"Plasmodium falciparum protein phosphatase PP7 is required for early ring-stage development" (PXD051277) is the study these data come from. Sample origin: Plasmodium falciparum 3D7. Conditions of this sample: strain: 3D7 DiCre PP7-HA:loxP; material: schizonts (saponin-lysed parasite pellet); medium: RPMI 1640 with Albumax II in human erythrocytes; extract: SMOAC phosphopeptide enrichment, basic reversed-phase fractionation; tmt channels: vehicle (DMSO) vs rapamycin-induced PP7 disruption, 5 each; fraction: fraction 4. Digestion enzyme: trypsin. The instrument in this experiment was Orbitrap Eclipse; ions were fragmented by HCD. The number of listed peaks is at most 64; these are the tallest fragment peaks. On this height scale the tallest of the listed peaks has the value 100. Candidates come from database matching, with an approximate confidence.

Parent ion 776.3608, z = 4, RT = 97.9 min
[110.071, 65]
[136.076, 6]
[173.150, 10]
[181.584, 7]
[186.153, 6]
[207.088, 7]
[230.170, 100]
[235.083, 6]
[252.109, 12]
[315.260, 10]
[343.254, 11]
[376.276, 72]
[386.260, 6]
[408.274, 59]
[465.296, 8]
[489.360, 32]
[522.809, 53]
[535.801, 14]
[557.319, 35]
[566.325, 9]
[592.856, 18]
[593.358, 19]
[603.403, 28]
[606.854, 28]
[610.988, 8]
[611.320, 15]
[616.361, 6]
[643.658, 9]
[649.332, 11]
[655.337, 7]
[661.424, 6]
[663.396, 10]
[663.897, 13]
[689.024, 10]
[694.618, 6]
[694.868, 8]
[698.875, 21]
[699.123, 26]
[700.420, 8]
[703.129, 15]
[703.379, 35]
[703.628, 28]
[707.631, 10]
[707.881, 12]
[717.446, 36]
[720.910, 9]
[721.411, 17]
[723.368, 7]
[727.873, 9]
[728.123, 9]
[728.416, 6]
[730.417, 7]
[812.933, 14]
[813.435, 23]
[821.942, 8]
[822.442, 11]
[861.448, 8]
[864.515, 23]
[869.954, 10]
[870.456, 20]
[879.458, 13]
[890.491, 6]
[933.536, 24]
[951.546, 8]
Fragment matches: imm(H) = 110.071, tag ion = 230.170, NH internal = 252.109, a(1) = 315.260, b(1) = 343.254, y(1) = 376.276, b(3)++ = 408.274, b(4)++ = 465.296, y(2) = 489.360, b(5)++ = 522.809, y(7)-H3PO4++ = 535.801, b(6)-H3PO4++ = 557.319, y(3) = 603.403, b(7)-H3PO4++ = 606.854, b(8)-H3PO4++ = 663.396, b(8)-H3PO4++ iso1 = 663.897, y(4)-NH3 = 700.420, b(8)-H2O++ = 703.379, y(4) = 717.446, b(9)-H3PO4++ = 720.910, y(5) = 864.515, y(6)-H3PO4 = 933.536
Best candidate: (+229.16)-IK(+229.16)DNDS(+79.97)VIDS(+79.97)DNHS(+79.97)FNNLK(+229.16)
Confidence: 98%
Formula: C115[13C]12H206N30[15N]3O50P3
Calculated mass: 3101.4118 Da
Mass error: +0.7 ppm
Backbone bonds with an ion: 9 of 18
Precursor neutral mass: 3101.414 Da